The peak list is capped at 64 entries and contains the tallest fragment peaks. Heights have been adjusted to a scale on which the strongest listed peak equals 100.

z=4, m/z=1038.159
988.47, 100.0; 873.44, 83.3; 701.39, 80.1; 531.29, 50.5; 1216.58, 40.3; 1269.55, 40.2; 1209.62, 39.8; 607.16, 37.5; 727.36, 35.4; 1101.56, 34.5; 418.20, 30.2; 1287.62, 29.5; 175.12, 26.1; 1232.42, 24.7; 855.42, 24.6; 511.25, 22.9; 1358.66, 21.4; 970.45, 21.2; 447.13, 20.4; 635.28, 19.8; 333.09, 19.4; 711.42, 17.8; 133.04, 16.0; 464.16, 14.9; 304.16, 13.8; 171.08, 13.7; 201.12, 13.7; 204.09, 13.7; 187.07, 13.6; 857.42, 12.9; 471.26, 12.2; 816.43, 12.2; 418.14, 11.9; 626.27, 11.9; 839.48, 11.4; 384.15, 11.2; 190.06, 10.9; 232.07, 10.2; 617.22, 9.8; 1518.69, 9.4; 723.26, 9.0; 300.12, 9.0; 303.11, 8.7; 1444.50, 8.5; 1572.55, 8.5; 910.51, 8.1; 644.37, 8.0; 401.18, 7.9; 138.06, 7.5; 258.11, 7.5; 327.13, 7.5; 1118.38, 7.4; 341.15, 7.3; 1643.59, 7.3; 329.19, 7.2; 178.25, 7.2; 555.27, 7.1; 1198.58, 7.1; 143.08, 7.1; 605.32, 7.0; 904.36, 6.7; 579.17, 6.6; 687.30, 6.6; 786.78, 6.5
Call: [+57.0215]-C[+57.0215]DNC[+57.0215]PYNHNPDQADTDNNGEGDAC[+57.0215]AADIDGDGILNER, likely
Precursor neutral mass: 4148.607 Da
Explained peaks: 133.04 is Imm-C(cam); 143.08 is int. AA; 175.12 is y1+; 187.07 is int. AD; 190.06 is a1+; 232.07 is int. AC[+57.0215]; 258.11 is int. AAD; 303.11 is int. AC[+57.0215]A; 304.16 is y2+; 327.13 is int. NPD; 333.09 is b2+; 341.15 is int. PDQ; 401.18 is y3-NH3+; 418.14 is int. DAC[+57.0215]A; 418.20 is y3+; 447.13 is b3+; 531.29 is y4+; 579.17 is a4+; 607.16 is b4+; 626.27 is int. PYNHN; 644.37 is y5+; 701.39 is y6+; 786.78 is b12++; 816.43 is y7+; 873.44 is y8+; 988.47 is y9+; 1101.56 is y10+; 1118.38 is b8+; 1198.58 is y11-H2O+; 1216.58 is y11+; 1232.42 is b9+; 1287.62 is y12+; 1358.66 is y13+; 1444.50 is b11+; 1518.69 is y14+; 1572.55 is b12+; 1643.59 is b13+

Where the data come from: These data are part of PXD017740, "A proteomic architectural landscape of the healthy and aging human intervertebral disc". Species: Homo sapiens. Sample conditions: material: intervertebral disc; extract: 4M guanidine hydrochloride extract, tryptic peptides; fraction: high pH reversed-phase fraction 2. The sample was digested using trypsin. Instrument = Orbitrap Fusion Lumos; fragmentation = HCD.